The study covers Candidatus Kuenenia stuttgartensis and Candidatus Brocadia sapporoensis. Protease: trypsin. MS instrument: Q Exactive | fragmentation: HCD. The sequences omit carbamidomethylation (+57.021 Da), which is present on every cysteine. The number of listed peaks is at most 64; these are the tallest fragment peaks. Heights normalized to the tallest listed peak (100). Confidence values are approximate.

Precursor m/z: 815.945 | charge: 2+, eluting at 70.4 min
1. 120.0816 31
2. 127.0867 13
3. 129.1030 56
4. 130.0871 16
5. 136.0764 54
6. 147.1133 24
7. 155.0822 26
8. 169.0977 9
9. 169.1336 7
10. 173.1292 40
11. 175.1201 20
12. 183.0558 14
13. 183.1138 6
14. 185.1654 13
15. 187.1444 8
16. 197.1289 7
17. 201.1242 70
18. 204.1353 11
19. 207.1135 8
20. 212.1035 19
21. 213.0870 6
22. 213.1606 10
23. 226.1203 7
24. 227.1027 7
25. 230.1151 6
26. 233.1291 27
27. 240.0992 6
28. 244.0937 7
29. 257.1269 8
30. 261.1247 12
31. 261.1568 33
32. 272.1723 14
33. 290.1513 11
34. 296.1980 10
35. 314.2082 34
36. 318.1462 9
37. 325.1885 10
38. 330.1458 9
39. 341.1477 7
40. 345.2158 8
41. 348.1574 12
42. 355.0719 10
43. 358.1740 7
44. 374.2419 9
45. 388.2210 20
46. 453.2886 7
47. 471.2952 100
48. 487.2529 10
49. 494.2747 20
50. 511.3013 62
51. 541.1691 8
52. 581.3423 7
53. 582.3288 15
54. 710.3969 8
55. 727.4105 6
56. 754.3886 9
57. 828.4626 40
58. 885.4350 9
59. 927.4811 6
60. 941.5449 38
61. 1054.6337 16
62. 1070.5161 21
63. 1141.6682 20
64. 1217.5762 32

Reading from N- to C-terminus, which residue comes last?
K = lysine.

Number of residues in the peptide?
16 residues in total.

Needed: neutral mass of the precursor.
1629.875 Da. Working: subtract the proton mass 1.00728 from the m/z, then multiply by 2.

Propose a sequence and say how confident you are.
1. ATGPYSLITQQPLGGK (confidence 99%)

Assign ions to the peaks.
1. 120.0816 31 ?
2. 127.0867 13 ?
3. 129.1030 56 y1-H2O
4. 130.0871 16 y1-NH3
5. 136.0764 54 immonium Y
6. 147.1133 24 y1
7. 155.0822 26 b2-H2O
8. 169.0977 9 ?
9. 169.1336 7 ?
10. 173.1292 40 ?
11. 175.1201 20 ?
12. 183.0558 14 ?
13. 183.1138 6 ?
14. 185.1654 13 ?
15. 187.1444 8 ?
16. 197.1289 7 ?
17. 201.1242 70 ?
18. 204.1353 11 y2
19. 207.1135 8 ?
20. 212.1035 19 b3-H2O
21. 213.0870 6 ?
22. 213.1606 10 ?
23. 226.1203 7 ?
24. 227.1027 7 ?
25. 230.1151 6 b3
26. 233.1291 27 ?
27. 240.0992 6 ?
28. 244.0937 7 ?
29. 257.1269 8 ?
30. 261.1247 12 ?
31. 261.1568 33 y3
32. 272.1723 14 ?
33. 290.1513 11 ?
34. 296.1980 10 SLI-H2O internal
35. 314.2082 34 SLI internal
36. 318.1462 9 GPY internal
37. 325.1885 10 PLGG internal
38. 330.1458 9 PYS-H2O internal
39. 341.1477 7 ?
40. 345.2158 8 ?
41. 348.1574 12 PYS internal
42. 355.0719 10 ?
43. 358.1740 7 TQQ internal
44. 374.2419 9 y4
45. 388.2210 20 ?
46. 453.2886 7 ?
47. 471.2952 100 y5
48. 487.2529 10 ?
49. 494.2747 20 ?
50. 511.3013 62 ?
51. 541.1691 8 ?
52. 581.3423 7 ?
53. 582.3288 15 y6-NH3
54. 710.3969 8 ?
55. 727.4105 6 y7
56. 754.3886 9 ?
57. 828.4626 40 y8
58. 885.4350 9 ?
59. 927.4811 6 ?
60. 941.5449 38 y9
61. 1054.6337 16 y10
62. 1070.5161 21 ?
63. 1141.6682 20 y11
64. 1217.5762 32 ?